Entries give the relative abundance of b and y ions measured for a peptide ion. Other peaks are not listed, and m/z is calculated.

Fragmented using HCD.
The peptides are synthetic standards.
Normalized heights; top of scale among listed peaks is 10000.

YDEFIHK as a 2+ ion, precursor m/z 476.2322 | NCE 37
147.113[4294] (y1)
279.098[2939] (b2)
284.172[10000] (y2)
397.256[1488] (y3)
408.140[917] (b3)
544.324[1354] (y4)
673.367[1328] (y5)
788.394[2617] (y6)

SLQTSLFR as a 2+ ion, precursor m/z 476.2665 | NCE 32
175.119[1357] (y1)
201.123[3137] (b2)
261.655[198] (y4++)
312.179[66] (y5++)
322.187[2212] (y2)
329.182[457] (b3)
376.208[228] (y6++)
430.230[227] (b4)
432.751[56] (y7++)
435.271[1072] (y3)
522.303[3352] (y4)
623.351[8447] (y5)
751.410[10000] (y6)
864.494[78] (y7)

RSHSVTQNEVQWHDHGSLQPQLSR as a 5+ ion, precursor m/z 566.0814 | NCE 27
175.119[267] (y1)
234.619[246] (b4++)
262.151[544] (y2)
284.154[552] (b5++)
300.677[4807] (y5++)
334.677[518] (b6++)
347.169[242] (b9+++)
375.235[1564] (y3)
380.191[115] (b10+++)
381.199[302] (b3)
398.707[392] (b7++)
455.728[431] (b8++)
468.231[322] (b4)
503.294[952] (y4)
520.249[2181] (b9++)
567.300[651] (b5)
569.784[557] (b10++)
600.346[10000] (y5)
614.619[242] (b15+++)
633.626[584] (b16+++)
633.813[343] (b11++)
662.637[3416] (b17+++)
668.347[311] (b6)
700.332[1807] (b18+++)
743.018[1731] (b19+++)
775.369[385] (b20+++)
993.452[219] (b17++)

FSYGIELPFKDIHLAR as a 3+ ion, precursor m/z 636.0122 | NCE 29
175.119[588] (y1)
235.108[2710] (b2)
246.156[226] (y2)
248.653[351] (y4++)
305.195[623] (y5++)
359.240[497] (y3)
426.756[238] (y7++)
455.193[494] (b4)
496.299[773] (y4)
500.290[257] (y8++)
548.817[4983] (y9++)
568.277[185] (b5)
605.359[2786] (y10++)
609.383[661] (y5)
669.880[3445] (y11++)
724.410[750] (y6)
726.422[1775] (y12++)
754.933[8667] (y13++)
836.464[10000] (y14++)
852.505[526] (y7)
879.981[5649] (y15++)
999.573[356] (y8)
1096.626[3440] (y9)
1209.710[431] (y10)
1297.646[147] (b11)
1338.753[238] (y11)